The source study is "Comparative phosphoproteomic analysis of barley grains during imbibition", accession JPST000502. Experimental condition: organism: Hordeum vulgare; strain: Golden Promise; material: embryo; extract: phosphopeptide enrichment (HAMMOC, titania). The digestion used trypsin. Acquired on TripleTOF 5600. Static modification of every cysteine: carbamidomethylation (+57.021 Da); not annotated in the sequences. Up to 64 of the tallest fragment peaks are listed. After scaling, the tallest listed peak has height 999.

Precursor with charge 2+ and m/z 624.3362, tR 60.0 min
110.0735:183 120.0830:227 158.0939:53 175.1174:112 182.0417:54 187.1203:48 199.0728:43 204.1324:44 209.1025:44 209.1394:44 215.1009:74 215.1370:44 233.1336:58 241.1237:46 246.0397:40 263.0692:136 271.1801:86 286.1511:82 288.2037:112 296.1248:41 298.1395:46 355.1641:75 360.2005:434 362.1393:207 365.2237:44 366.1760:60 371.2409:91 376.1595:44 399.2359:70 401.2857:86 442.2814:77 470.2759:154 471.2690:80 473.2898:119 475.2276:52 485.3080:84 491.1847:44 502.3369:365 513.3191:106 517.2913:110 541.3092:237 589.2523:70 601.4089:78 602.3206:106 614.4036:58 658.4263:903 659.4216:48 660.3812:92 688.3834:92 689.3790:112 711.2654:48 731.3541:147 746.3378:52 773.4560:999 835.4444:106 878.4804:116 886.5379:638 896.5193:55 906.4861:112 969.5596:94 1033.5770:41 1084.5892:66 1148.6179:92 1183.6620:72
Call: VDM(ox)LDGVTILR (99%)
Modified residues: oxidation on M3
Molecular formula: C53H94N14O18S
Calculated monoisotopic mass: 1246.6591 Da
Precursor error: -1.0 ppm
Bonds covered: 10 of 10
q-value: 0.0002
Measured neutral mass: 1246.658 Da
Residues whose order the peaks leave open: none
Interpreted peaks: y7 773.4560, y6 658.4263, y8 886.5379, y4 502.3369, b3 362.1393, int(DM(ox)) 263.0692, y2 288.2037, y1 175.1174, y9^2 517.2913, y10 1148.6179, y2-17 271.1801, y3 401.2857, y4-17 485.3080, y5 601.4089, b2 215.1009, y1-17 158.0939, b4 475.2276, b7 746.3378, b3-64 298.1395, int(DM(ox)LD) 491.1847, y9 1033.5770